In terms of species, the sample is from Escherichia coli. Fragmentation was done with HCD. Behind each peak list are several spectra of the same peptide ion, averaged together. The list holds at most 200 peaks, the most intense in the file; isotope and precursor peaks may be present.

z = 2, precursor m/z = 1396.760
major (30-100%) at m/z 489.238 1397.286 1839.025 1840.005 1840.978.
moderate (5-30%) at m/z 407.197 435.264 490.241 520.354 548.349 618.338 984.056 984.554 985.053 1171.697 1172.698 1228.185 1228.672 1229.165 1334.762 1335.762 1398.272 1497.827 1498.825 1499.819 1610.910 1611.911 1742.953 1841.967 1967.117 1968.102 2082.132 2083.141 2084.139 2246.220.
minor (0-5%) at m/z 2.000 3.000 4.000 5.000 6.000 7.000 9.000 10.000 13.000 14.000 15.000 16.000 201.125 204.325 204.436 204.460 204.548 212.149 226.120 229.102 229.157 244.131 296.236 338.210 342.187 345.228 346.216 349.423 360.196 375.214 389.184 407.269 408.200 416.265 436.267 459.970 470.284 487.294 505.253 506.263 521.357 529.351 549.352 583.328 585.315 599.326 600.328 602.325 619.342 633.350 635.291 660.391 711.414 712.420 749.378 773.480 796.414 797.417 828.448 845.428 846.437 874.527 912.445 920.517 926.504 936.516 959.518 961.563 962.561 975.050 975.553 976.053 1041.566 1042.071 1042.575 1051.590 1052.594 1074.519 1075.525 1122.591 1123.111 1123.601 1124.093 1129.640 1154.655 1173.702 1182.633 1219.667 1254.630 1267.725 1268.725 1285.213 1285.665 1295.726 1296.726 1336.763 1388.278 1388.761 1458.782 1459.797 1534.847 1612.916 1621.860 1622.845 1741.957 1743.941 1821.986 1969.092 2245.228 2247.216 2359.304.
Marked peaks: [(345.23, "y3+ +GIR"), (416.27, "y4+ +A"), (529.35, "y5+ +L"), (660.39, "y6+ +M"), (773.48, "y7+ +L"), (874.53, "y8+ +T"), (961.56, "y9+ +S"), (1171.70, "y11+ +PL"), (1334.76, "y12+ +Y"), (1497.83, "y13+ +Y"), (1610.91, "y14+ +I"), (1741.96, "y15+ +M"), (1967.12, "y17+ +KP"), (984.06, "y17++"), (2082.13, "y18+ +D"), (1041.57, "y18++"), (1123.11, "y19++ +Y"), (338.21, "b3+ +Q[-17.0265]LL"), (435.26, "b4+ +P"), (548.35, "b5+ +I"), (711.41, "b6+ +Y"), (1051.59, "b9+ +DKP"), (1182.63, "b10+ +M"), (1295.73, "b11+ +I"), (1458.78, "b12+ +Y"), (1621.86, "b13+ +Y"), (1821.99, "y16-NH3+"), (975.05, "y17-H2O++"), (1219.67, "y21-NH3++"), (1123.60, "b19-H2O++"), (407.27, "a4+"), (520.35, "a5+"), (1267.73, "a11+"), (201.13, "int LS"), (229.10, "int PM"), (244.13, "int DK"), (342.19, "int PMI"), (407.20, "int YDK"), (408.20, "int MIY"), (470.28, "int KPMI"), (487.29, "int LPIY"), (489.24, "int PIYD"), (505.25, "int PMIY"), (436.27, "b4+ iso1"), (490.24, "int PIYD iso1"), (506.26, "int PMIY iso1"), (521.36, "a5+ iso1"), (549.35, "b5+ iso1"), (712.42, "b6+ iso1"), (962.56, "y9+ iso1"), (975.55, "y17-H2O++ iso1"), (976.05, "y17-H2O++ iso2"), (984.55, "y17++ iso1"), (985.05, "y17++ iso2"), (1042.07, "y18++ iso1"), (1042.58, "y18++ iso2"), (1052.59, "b9+ iso1"), (1124.09, "b19-H2O++ iso1"), (1172.70, "y11+ iso1"), (1173.70, "y11+ iso2"), (1268.73, "a11+ iso1"), (1296.73, "b11+ iso1"), (1335.76, "y12+ iso1"), (1336.76, "y12+ iso2"), (1459.80, "b12+ iso1"), (1498.83, "y13+ iso1"), (1499.82, "y13+ iso2"), (1611.91, "y14+ iso1"), (1612.92, "y14+ iso2"), (1622.85, "b13+ iso1"), (1742.95, "y15+ iso1"), (1743.94, "y15+ iso2"), (1968.10, "y17+ iso1"), (1969.09, "y17+ iso2"), (2083.14, "y18+ iso1"), (2084.14, "y18+ iso2")]
Best hit: Q[-17.0265]LLPIYDKPMIYYPLSTLMLAGIR (99%)
Modified residues: cyclisation to pyroglutamate on Q1
Explained intensity: 47%
Backbone bonds with an ion: 17 of 23
Protein's organism: Escherichia coli
Order taken from the database: Q1-L3, K8-P9, P14-L15, G22-R24